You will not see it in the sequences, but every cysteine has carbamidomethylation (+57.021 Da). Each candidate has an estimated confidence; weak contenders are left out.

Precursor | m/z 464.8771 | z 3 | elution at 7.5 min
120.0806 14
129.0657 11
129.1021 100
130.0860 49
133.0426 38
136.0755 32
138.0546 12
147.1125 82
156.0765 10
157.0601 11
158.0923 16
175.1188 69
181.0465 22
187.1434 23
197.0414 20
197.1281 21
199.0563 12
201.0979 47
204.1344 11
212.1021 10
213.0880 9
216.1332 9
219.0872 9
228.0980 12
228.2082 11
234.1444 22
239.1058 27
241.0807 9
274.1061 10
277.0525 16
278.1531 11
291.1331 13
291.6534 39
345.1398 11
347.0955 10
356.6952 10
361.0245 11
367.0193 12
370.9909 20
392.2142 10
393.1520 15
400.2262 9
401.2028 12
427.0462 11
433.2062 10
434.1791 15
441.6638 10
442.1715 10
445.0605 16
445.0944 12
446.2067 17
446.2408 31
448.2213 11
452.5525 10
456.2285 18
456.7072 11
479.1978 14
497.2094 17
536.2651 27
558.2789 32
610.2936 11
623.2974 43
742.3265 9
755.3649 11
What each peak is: 129.1021 y1-H2O, 147.1125 y1, 130.0860 y1-NH3, 623.2974 y7, 133.0426 immonium C(cam), 536.2651 y6, 234.1444 y2, 497.2094 b5, 393.1520 b4-NH3, 479.1978 b5-H2O, 610.2936 b6, 392.2142 y4, 216.1332 y2-H2O
Suggested sequence: ASNHSLCSGSSASK
Confidence: secure, 99%
Other possibilities: none close
Modified residues: only the fixed ones | Chemical formula: C53H89N19O23S | Monoisotopic mass: 1391.6099 Da | Explained intensity: 34% | Cleavages seen: 7 of 13 | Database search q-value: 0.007 | Protein: Serine/threonine-protein kinase/endoribonuclease IRE1 (ERN1, O75460) | Location: 532-545 | Order not shown by the fragments: A1-S5, G9-S10, S11-A12

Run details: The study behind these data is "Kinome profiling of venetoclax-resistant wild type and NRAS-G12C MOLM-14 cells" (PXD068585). The material is from Homo sapiens. Sample conditions: strain: MOLM-14; material: cells; genotype: NRAS G12C; extract: multiplexed kinase inhibitor bead enrichment. Protease used: trypsin. Acquired on Q Exactive HF with HCD.